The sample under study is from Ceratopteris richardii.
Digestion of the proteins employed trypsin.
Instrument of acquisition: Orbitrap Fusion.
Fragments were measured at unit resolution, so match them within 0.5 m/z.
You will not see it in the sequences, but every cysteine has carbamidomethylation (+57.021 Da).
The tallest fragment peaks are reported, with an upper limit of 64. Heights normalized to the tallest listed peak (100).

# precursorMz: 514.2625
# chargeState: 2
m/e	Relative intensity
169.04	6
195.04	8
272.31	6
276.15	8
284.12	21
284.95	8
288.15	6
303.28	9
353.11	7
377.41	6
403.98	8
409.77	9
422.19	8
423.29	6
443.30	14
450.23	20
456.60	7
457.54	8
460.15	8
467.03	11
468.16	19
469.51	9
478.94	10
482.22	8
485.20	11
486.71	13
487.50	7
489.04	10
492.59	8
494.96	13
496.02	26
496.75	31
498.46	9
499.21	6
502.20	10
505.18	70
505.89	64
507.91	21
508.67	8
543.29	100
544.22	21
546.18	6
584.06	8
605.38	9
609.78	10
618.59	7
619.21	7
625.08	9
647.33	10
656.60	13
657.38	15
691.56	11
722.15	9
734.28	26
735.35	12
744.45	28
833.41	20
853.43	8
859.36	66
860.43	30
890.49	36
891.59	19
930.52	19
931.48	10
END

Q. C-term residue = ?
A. R = arginine.

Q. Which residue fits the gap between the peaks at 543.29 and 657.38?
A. They sit 114.09 apart, and that matches asparagine (N) (residue mass 114.04).

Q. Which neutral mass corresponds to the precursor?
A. (m/z − 1.00728) × 2 = 1026.510 Da.

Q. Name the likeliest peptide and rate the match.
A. PADSNPGTIR
How sure: very strong
Runners-up: none in contention

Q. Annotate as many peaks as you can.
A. 169.04 b2 | 272.31 y5^2+ | 284.12 b3 | 288.15 y2 | 353.11 b4-H2O | 468.16 b5-NH3 | 485.20 b5 | 505.18 p-H2O^2+ | 543.29 y5 | 544.22 y5 isotope | 657.38 y6 | 744.45 y7 | 853.43 b9 | 859.36 y8 | 860.43 y8 isotope | 930.52 y9 | 931.48 y9 isotope

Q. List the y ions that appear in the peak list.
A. y2, y5, y6, y7, y8 and y9.

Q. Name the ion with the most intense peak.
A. m/z: 543.29 | Ion: y5 | Description: the last 5 residues (PGTIR), charge 1+

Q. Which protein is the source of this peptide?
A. Nucleoside diphosphate kinase (KP509_09G039900, A0A8T2U1Y9), residues 93 to 102.